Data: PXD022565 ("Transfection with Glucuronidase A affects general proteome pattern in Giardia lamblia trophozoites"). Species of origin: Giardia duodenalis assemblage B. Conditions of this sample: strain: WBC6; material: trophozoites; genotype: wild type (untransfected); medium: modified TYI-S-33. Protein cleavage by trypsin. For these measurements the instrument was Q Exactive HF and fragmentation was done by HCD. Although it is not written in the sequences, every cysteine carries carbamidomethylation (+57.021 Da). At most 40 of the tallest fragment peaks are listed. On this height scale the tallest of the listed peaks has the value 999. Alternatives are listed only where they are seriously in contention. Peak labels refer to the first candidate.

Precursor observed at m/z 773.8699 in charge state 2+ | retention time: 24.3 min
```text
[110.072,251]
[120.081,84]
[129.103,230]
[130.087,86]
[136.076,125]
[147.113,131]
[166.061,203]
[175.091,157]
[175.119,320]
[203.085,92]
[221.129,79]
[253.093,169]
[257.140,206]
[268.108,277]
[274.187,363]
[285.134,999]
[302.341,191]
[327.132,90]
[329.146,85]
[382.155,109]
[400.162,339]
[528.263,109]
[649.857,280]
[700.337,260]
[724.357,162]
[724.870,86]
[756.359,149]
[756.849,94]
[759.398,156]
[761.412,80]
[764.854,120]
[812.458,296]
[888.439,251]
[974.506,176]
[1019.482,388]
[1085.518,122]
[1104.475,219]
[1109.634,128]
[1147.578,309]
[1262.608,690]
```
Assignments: 175.119 = y1; 274.187 = y2; 759.398 = y6; 888.439 = y7; 1019.482 = y8; 1147.578 = y9; 1262.608 = y10; 700.337 = y11^2; 285.134 = b2; 400.162 = b3; 528.263 = b4; 382.155 = b3-18; 257.140 = a2; 253.093 = internal HD; 110.072 = immonium H; 120.081 = immonium F
Assignment: FHDKMENEIEVR
Certainty: 0.99
Formula: C66H103N19O22S | Calculated mass: 1545.7246 Da | Share of listed intensity explained: 58% | Observed mass: 1545.725 Da